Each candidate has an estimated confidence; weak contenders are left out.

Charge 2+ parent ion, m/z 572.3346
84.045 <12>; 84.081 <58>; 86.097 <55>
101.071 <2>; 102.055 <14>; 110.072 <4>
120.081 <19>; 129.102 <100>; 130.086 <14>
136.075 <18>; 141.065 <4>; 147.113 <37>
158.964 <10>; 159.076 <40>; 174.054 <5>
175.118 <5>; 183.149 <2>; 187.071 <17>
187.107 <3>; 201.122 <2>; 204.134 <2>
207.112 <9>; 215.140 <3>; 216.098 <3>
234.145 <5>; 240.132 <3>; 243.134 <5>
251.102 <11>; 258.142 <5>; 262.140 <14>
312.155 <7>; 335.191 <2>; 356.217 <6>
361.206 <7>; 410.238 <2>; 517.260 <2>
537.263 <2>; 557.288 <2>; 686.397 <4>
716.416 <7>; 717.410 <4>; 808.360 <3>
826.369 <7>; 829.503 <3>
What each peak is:
84.045	Imm-E-18
84.081	Imm-K-17
86.097	Imm-L/I
102.055	Imm-E
129.102	y1-18
130.086	y1-17
147.113	y1
159.076	a2
187.071	b2
262.140	y2
356.217	IEL internal
361.206	y3
410.238	b4-18
557.288	b5
716.416	y6
829.503	y7
Possible peptides: {"GEKIELLVDK": "very high"}
Elemental formula: C51H90N12O17
Theoretical neutral mass: 1142.6547 Da
Error: -0.0 ppm
Backbone bonds with an ion: 7 of 9
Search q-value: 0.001

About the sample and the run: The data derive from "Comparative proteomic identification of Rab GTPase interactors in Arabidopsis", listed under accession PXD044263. Sample origin: Arabidopsis thaliana. Recorded for this sample: strain: Col-0; material: roots; treatment: naphthyl acetic acid; dose: 5 µM; time: 3 days after treatment (17 days growth); medium: 0.3x Murashige and Skoog, 1% sucrose, liquid; extract: anti-GFP co-immunoprecipitation of crosslinked microsomes. Enzymatic digestion was performed using trypsin. Instrument for these spectra: Q Exactive.